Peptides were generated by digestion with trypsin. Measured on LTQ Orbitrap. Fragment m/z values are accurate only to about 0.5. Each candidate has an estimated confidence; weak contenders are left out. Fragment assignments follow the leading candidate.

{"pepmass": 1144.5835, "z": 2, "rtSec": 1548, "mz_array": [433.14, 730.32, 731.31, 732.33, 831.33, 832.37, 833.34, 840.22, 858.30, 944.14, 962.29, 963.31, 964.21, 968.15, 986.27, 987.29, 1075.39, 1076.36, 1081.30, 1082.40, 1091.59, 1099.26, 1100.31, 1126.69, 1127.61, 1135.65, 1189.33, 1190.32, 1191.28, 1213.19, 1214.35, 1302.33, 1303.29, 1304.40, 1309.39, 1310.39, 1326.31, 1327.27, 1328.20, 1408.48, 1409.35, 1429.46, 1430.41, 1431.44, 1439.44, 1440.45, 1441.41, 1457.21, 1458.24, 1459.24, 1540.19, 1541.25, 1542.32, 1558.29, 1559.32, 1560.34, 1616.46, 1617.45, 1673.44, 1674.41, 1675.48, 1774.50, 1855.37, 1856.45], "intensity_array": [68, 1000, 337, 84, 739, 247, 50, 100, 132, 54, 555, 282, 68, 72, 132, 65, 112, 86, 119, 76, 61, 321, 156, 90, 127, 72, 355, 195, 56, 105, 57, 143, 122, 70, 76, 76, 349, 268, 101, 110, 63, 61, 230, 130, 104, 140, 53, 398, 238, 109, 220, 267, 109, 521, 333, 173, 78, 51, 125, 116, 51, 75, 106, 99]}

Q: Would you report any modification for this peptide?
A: No modifications to list.

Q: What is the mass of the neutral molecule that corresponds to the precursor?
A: 2287.152 Da, i.e. (m/z − 1.00728) × 2.

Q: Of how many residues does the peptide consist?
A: The peptide has 21 residues.

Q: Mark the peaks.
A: 433.14 -> y_4, 730.32 -> y_7, 831.33 -> y_8, 962.29 -> y_9, 1075.39 -> y_10, 1189.33 -> y_11, 1302.33 -> y_12, 1430.41 -> y_13, 1616.46 -> y_14, 1673.44 -> y_15, 1774.50 -> y_16, 858.30 -> b_8, 986.27 -> b_9, 1099.26 -> b_10, 1213.19 -> b_11, 1326.31 -> b_12, 840.22 -> b_8-H2O, 968.15 -> b_9-H2O, 1081.30 -> b_10-H2O, 1309.39 -> b_12-NH3, 1439.44 -> b_13-H2O, 1440.45 -> b_13-NH3, 1429.46 -> a_13, 1135.65 -> precursor-H2O++, 731.31 -> y_7 13C, 832.37 -> y_8 13C, 963.31 -> y_9 13C, 987.29 -> b_9 13C, 1076.36 -> y_10 13C, 1100.31 -> b_10 13C, 1190.32 -> y_11 13C, 1214.35 -> b_11 13C, 1303.29 -> y_12 13C, 1310.39 -> b_12-NH3 13C, 1327.27 -> b_12 13C, 1431.44 -> y_13 13C, 1441.41 -> b_13-NH3 13C, 1617.45 -> y_14 13C, 1674.41 -> y_15 13C

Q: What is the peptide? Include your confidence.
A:
  LASELTGWQINIMTPAESAQK (prob. 0.99)

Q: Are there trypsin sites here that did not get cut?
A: It has none.

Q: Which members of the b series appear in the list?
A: b8, b9, b10, b11 and b12.